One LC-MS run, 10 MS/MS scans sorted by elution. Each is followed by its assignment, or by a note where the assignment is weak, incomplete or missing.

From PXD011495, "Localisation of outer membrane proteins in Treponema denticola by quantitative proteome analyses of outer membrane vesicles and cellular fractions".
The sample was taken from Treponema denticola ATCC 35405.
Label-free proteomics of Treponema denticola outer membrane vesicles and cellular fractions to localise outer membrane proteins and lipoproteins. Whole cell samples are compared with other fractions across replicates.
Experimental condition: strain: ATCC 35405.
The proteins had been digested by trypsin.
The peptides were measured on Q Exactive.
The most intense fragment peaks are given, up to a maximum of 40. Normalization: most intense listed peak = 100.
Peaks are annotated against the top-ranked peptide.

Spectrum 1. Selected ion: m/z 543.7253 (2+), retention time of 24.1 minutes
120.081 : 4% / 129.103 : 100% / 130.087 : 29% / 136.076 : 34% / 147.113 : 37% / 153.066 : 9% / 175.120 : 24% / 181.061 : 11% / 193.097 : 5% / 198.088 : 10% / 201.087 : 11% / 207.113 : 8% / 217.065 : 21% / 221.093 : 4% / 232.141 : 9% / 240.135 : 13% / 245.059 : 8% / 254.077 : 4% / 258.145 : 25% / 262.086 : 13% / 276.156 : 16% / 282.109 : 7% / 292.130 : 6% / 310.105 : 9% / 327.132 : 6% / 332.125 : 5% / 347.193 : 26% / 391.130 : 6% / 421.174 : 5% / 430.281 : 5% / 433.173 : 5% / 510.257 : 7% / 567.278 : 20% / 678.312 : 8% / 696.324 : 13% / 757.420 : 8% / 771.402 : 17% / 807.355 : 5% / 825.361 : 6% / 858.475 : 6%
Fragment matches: y1-H2O+ (129.10), y1+ (147.11), imm. Y (136.08), y1-NH3+ (130.09), y3+ (347.19), y2-H2O+ (258.15), y5+ (567.28), y2+ (276.16), y6+ (696.32), b2+ (262.09), AE internal (201.09), b2-CH4SO+ (198.09), b2-NH3+ (245.06), y6-H2O+ (678.31), y4+ (510.26), y7+ (825.36), GYA internal (292.13), b3+ (391.13), b3-CH4SO+ (327.13), GY-CO internal (193.10), y7-H2O+ (807.36), EGYA internal (421.17), GY internal (221.09)
Candidate peptides: {"M[+15.9949]NEEGYAEK": "99%"}

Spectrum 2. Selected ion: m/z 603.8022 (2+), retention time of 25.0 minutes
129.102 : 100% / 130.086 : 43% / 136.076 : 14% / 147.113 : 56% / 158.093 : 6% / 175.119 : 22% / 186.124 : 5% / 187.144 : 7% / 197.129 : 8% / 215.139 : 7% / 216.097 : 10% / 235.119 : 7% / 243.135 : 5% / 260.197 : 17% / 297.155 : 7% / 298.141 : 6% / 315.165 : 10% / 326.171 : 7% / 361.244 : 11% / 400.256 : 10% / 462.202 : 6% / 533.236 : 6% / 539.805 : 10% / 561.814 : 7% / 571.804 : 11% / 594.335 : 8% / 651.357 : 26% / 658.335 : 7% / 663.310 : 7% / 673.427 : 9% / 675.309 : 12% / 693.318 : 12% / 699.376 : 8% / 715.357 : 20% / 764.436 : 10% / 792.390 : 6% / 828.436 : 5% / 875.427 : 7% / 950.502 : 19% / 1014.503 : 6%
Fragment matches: y1+ (175.12), y7-CH4SO+ (715.36), p-CH4SO++ (571.80), b8-CH4SO+ (764.44), b3+ (315.17), y8-NH3+ (875.43), y6-CH4SO+ (658.34), b3-H2O+ (297.16), y10-CH4SO+ (1014.50), y1-NH3+ (158.09), b3-NH3+ (298.14), b5++ (243.14), b2+ (186.12), b8+ (828.44)
Candidate peptides: {"KGEIGPVM[+15.9949]M[+15.9949]GR": "90%"}

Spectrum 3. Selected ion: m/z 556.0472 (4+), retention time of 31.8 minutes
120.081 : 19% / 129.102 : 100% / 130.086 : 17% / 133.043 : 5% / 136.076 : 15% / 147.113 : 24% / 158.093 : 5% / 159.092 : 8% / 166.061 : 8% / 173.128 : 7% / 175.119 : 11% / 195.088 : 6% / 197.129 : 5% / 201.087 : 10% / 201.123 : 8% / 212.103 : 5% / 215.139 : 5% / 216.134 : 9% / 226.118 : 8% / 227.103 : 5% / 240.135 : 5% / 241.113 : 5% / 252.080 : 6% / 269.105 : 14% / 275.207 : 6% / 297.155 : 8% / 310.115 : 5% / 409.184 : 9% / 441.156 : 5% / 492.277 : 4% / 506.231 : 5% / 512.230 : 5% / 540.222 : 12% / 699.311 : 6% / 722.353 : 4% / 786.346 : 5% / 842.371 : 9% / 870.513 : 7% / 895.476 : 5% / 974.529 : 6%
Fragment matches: y1-H2O+ (129.10), y1+ (147.11), y1-NH3+ (130.09), b2+ (269.11), b5+ (540.22), HGDV internal (409.18), y8+ (870.51), y2+ (275.21), b9++ (512.23), a2+ (241.11), HGD internal (310.12), b4+ (441.16)
Candidate peptides: {"MHGDVPEKEISKPNAEALKK": "90%"}

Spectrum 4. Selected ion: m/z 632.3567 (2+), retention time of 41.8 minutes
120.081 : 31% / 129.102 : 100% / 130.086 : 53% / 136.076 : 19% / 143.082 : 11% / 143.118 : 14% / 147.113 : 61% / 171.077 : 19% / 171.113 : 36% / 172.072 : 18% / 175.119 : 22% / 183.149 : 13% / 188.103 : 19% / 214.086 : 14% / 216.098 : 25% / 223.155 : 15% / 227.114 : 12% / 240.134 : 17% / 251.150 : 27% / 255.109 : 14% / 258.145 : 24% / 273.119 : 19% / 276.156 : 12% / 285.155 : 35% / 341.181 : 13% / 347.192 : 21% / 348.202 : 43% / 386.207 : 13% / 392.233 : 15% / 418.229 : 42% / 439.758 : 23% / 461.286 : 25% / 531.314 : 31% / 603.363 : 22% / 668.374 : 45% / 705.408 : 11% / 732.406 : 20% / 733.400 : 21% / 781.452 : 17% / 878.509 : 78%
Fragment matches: y1-H2O+ (129.10), y8+ (878.51), y1+ (147.11), y1-NH3+ (130.09), y6+ (668.37), PLH internal (348.20), y4+ (418.23), b2+ (171.11), b3+ (285.16), y5+ (531.31), LH internal (251.15), PLHI internal (461.29), NT internal (216.10), y2-H2O+ (258.15), y8++ (439.76), PLHIAA internal (603.36), b7+ (733.40), y3+ (347.19), NT-CO internal (188.10), GNT internal (273.12), GN internal (172.07), y7+ (781.45), LH-CO internal (223.16), GNT-H2O internal (255.11), a2+ (143.12), b4+ (386.21), y2+ (276.16), AA internal (143.08), a7+ (705.41)
Candidate peptides: {"LGNTPLHIAAEK": "99%"}

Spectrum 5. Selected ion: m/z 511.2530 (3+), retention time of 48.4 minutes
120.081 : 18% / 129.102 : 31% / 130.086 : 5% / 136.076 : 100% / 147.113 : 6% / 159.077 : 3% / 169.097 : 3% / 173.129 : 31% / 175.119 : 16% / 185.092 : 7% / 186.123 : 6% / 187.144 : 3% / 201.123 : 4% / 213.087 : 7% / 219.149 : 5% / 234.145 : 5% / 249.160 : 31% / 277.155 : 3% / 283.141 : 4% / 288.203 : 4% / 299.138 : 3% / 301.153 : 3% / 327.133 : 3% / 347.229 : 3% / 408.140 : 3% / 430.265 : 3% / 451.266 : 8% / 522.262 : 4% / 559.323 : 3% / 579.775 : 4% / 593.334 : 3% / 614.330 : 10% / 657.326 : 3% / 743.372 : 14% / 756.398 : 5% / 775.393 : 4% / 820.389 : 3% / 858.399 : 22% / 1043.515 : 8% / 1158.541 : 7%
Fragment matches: imm. Y (136.08), a2+ (249.16), y6+ (858.40), y1+ (175.12), y5+ (743.37), y4+ (614.33), y3+ (451.27), y8+ (1043.52), PD internal (213.09), PD-CO internal (185.09), y9+ (1158.54), GK internal (186.12), y8++ (522.26), y2+ (288.20), y9++ (579.78), YY-CO internal (299.14), b6-NH3+ (657.33), YY internal (327.13), b2+ (277.16), DGK internal (301.15), DEY internal (408.14)
Candidate peptides: {"YLPDGKDEYYIR": "99%"}

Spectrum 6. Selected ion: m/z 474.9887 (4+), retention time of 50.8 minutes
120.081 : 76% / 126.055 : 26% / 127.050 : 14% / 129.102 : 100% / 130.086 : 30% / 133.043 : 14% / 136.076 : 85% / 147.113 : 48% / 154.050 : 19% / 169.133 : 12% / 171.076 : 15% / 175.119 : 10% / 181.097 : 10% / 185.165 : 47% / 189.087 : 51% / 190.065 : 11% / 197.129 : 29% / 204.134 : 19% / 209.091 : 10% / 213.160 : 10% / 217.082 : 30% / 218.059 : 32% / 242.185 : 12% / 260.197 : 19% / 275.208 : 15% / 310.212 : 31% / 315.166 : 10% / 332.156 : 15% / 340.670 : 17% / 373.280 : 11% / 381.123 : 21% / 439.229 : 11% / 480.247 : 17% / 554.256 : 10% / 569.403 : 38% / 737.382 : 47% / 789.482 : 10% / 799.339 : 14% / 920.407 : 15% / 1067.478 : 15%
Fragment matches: y1-H2O+ (129.10), imm. Y (136.08), imm. F (120.08), a2+ (189.09), y1+ (147.11), y1-NH3+ (130.09), b2+ (217.08), y2+ (275.21)
Candidate peptides: {"SEEPFGDRDLAYEIKK": "60%", "another sequence or form": "40%"}

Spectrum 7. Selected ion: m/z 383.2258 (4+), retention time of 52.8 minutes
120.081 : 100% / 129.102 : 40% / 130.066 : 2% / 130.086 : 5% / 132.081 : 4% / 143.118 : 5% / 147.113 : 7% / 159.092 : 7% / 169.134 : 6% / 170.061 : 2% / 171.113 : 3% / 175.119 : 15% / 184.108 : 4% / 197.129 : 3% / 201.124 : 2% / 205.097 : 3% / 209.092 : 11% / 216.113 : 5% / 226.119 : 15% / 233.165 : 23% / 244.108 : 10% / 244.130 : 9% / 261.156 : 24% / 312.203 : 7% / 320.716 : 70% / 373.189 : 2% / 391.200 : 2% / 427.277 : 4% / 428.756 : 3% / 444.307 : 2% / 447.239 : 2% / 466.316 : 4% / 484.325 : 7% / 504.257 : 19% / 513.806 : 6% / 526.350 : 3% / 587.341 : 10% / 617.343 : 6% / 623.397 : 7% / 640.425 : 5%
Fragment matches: imm. F (120.08), y5++ (320.72), y1+ (175.12), y10++ (587.34), b4-NH3++ (244.13), y5-NH3+ (623.40), y5-NH3++ (312.20), PV-CO internal (169.13), y9++ (513.81), y5+ (640.43), GL-CO internal (143.12), y3-NH3+ (427.28), PVIR internal (466.32), y7++ (428.76), FG internal (205.10), GL internal (171.11), PV internal (197.13), y4-NH3+ (526.35), y3+ (444.31), a2+ (201.12), DKF internal (391.20)
Candidate peptides: {"IDKFGLTDPVIRR": "99%"}

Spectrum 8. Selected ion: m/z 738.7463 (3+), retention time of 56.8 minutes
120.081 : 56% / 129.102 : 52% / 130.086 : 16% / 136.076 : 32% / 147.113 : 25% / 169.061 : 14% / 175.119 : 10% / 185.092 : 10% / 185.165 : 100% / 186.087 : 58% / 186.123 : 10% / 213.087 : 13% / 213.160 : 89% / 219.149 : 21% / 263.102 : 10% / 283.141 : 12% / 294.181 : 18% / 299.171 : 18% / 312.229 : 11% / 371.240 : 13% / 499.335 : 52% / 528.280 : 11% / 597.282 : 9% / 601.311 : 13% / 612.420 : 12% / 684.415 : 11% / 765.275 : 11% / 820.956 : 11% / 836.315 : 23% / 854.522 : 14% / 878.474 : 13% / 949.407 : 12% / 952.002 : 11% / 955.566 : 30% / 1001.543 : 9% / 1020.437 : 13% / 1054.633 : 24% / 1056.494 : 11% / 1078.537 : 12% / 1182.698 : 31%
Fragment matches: a2+ (185.17), b2+ (213.16), imm. F (120.08), y4+ (499.34), y1-H2O+ (129.10), y10+ (1182.70), y8+ (955.57), y1+ (147.11), y9+ (1054.63), y1-NH3+ (130.09), y7+ (854.52), y16++ (878.47), y5+ (612.42), y15++ (820.96), y17++ (952.00), y12++ (684.42), b3+ (312.23), GK internal (186.12), FD internal (263.10), y18++ (1001.54)
Candidate peptides: {"LVVFDSADGKQVTNQLPVRK": "99%"}

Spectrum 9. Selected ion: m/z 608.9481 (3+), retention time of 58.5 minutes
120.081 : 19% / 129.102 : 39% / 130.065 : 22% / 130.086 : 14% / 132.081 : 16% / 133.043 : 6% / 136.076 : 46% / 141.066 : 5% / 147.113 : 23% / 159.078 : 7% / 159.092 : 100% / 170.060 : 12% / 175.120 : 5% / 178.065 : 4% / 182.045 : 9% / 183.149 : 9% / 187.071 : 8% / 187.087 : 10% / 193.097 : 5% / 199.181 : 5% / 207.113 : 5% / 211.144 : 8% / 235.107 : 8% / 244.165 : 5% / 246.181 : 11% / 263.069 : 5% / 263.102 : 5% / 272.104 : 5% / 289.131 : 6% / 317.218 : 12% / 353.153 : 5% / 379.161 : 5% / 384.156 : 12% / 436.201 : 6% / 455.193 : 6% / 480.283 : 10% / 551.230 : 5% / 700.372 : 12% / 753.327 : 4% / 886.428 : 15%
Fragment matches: imm. W (159.09), imm. Y (136.08), y1-H2O+ (129.10), y1+ (147.11), imm. F (120.08), y8+ (886.43), y1-NH3+ (130.09), GYY internal (384.16), y6+ (700.37), y3+ (317.22), y2+ (246.18), y4+ (480.28), GE internal (187.07), YA internal (235.11), GE-CO internal (159.08), b2+ (289.13), a1+ (133.04), GYYA internal (455.19), b3+ (436.20), b4+ (551.23), YA-CO internal (207.11), FD internal (263.10), b2-NH3+ (272.10), b6+ (753.33)
Candidate peptides: {"C[+57.0215]KFDTTWGEGYYAVK": "99%"}

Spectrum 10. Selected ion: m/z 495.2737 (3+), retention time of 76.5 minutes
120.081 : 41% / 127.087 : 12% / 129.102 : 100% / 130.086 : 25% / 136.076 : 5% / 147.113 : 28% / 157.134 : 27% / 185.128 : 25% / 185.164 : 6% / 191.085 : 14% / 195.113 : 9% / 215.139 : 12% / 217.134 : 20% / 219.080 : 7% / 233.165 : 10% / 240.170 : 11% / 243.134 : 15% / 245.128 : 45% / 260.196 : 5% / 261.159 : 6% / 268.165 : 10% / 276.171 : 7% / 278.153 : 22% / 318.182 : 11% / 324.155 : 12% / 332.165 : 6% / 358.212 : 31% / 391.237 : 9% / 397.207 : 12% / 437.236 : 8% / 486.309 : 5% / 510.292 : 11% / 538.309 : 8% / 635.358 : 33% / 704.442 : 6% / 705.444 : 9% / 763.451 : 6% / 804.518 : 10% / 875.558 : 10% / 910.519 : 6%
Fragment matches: y1-H2O+ (129.10), imm. F (120.08), y5+ (635.36), PFI internal (358.21), y1+ (147.11), y1-NH3+ (130.09), y2+ (278.15), a2+ (191.09), b4-CH4SO+ (397.21), b5-CH4SO+ (510.29), y5++ (318.18), b3-CH4SO+ (268.17), y3+ (391.24), y4+ (538.31), b2+ (219.08), b3+ (332.17), y6+ (763.45), y7+ (910.52), LFKP internal (486.31)
Candidate peptides: {"M[+15.9949]ALELFKPFIMK": "99%"}